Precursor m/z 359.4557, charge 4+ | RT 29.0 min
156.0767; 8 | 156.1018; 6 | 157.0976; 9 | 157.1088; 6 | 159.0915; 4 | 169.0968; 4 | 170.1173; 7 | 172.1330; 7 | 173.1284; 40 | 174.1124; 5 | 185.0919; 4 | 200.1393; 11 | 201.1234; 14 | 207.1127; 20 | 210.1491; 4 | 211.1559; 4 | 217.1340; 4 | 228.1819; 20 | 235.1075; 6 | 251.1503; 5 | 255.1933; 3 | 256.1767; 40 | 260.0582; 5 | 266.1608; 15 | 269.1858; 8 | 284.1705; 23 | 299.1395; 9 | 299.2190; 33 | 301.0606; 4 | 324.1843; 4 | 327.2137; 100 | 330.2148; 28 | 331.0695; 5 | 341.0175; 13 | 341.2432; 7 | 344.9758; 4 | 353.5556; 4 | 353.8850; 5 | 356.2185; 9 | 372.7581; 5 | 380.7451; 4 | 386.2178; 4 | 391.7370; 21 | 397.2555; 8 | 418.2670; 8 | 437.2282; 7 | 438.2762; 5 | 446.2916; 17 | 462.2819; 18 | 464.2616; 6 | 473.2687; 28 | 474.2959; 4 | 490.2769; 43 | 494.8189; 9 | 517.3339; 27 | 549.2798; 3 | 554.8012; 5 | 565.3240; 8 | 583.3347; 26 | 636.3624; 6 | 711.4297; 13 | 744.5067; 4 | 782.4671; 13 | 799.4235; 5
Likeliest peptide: RVAYYAKWIHK (confident)
Modifications: none; Matched intensity: 60%; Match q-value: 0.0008; From protein: Hepatocyte growth factor (HGF, P14210); Stretches of unproven order: R1-V2, H10-K11
Fragment matches: [(284.1705, "y2"), (397.2555, "y3"), (583.3347, "y4"), (711.4297, "y5"), (356.2185, "y5++"), (782.4671, "y6"), (391.7370, "y6++"), (473.2687, "y7++"), (554.8012, "y8++"), (256.1767, "b2"), (327.2137, "b3"), (490.2769, "b4"), (266.1608, "y2-H2O"), (565.3240, "y4-H2O"), (228.1819, "a2"), (299.2190, "a3"), (462.2819, "a4"), (200.1393, "internal AK"), (207.1127, "internal AY-CO"), (235.1075, "internal AY"), (251.1503, "internal IH"), (386.2178, "internal AKW"), (437.2282, "internal WIH"), (549.2798, "internal YAKW"), (159.0915, "immonium W")]

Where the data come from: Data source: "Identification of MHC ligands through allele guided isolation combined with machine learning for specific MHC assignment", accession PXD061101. Sample species: Homo sapiens. W6/32 immunoprecipitation of MHC class I from CHAPS lysates, TFA elution, split onto C18 Sep-Pak with 5/20/35/50% ACN or sequential elution, C18 desalting; nanoLC (EASY-nLC 1200, C18-AQ, 44 min) on Orbitrap Exploris 480 / Q Exactive, DDA. Conditions of this sample: strain: LP-1; material: cell line MHC class I immunopeptides; extract: sequential acetonitrile elution (mix). The experiment did not involve protease digestion of the sample. The method of fragmentation was HCD.